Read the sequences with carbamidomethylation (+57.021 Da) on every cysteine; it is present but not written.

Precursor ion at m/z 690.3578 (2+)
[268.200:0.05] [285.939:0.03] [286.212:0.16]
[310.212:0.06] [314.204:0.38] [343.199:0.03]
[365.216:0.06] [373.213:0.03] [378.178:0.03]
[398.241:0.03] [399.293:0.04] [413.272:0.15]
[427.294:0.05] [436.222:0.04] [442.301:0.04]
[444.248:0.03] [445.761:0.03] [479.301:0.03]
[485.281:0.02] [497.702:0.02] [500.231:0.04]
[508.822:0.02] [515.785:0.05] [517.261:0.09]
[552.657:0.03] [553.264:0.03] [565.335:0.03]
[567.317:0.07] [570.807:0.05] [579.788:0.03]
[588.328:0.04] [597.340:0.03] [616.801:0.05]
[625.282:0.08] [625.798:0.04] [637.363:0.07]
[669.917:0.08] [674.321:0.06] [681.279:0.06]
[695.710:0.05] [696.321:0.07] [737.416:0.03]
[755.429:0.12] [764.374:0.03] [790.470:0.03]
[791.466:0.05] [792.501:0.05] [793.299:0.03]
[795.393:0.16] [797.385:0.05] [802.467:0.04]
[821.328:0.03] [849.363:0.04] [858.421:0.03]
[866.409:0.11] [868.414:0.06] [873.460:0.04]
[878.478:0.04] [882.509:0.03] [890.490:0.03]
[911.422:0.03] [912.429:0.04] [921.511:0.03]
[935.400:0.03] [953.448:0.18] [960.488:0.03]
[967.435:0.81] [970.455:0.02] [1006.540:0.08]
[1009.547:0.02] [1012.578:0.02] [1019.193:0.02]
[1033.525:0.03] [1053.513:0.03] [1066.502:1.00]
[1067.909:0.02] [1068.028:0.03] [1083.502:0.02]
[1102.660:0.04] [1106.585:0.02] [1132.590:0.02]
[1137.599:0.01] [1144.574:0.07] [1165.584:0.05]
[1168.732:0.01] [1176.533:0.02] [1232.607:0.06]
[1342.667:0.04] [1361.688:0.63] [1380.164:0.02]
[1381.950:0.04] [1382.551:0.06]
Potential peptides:
1) K[+86.0368]VVGDVAYDEAK - 90%
Modified residues: hydroxyisobutyrylation on K1; Precursor mass error: +2.2 ppm; Intensity explained: 47%; Taxon: Mus musculus; Precursor neutral mass: 1378.701 Da; Residues the ladder does not order: G4-D5, Y8-D9, E10-K12
Peak identities: a2 286.212, b2 314.204, b3 413.272, b9^2+ 517.261, b5-H2O 567.317, y5 625.282, y6 696.321, b7-H2O 737.416, b7 755.429, y7 795.393, y9 967.435, b9 1033.525, y10 1066.502, b10-H2O 1144.574, y11 1165.584

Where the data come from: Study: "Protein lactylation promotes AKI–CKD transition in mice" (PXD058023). Sample source (organism): Mus musculus. Recorded for this sample: material: kidney. The proteins were cleaved with trypsin. What were the spectra measured on? timsTOF Pro. Where isotope peaks gave a fragment's charge, it was converted to its singly charged m/z.